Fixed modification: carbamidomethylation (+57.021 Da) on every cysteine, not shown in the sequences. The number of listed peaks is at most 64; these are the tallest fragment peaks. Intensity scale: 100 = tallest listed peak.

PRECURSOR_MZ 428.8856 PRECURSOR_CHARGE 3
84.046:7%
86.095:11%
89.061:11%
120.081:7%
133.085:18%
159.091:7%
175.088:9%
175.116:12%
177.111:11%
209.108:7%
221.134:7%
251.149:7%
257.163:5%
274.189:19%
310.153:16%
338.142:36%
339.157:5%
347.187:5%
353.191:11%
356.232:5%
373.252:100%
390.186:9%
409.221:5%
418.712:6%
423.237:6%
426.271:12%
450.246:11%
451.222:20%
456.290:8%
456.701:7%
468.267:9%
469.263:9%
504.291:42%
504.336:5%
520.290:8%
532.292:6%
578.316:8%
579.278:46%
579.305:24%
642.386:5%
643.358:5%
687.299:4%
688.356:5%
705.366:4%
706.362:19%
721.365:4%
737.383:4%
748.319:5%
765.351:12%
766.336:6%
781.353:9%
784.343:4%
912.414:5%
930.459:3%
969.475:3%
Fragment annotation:
y1 +R: 175.116
y2 +V: 274.189
y3 +V: 373.252
y4 +M[Oxidation]: 520.290
y5 +W: 706.362
y9++: 578.316
b3 +[Acetyl]-SAH: 338.142
b4 +L: 451.222
b5 +Q: 579.278
b6 +W: 765.351
b7 +M[Oxidation]: 912.414
b7++: 456.701
y2-NH3: 257.163
y3-NH3: 356.232
y4-CH4SO: 456.290
y7-NH3: 930.459
b6-NH3: 748.319
a3: 310.153
int HL: 251.149
L/I immonium: 86.095
W immonium: 159.091
Proposed peptide: [Acetyl]-SAHLQWM[Oxidation]VVR - likely; alternatively [Acetyl]-SAHLQW[Oxidation]MVVR - long shot
Source protein: Large ribosomal subunit protein eL28 (RPL28, P46779)
Protein positions: 2-11
Measured neutral mass: 1283.635 Da

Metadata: Species of origin: Homo sapiens. Experimental condition: strain: 201B7 induced pluripotent stem cell line (passage 32); material: cell lysate tryptic digest. The digestion used trypsin. Spectrometer: TripleTOF 5600.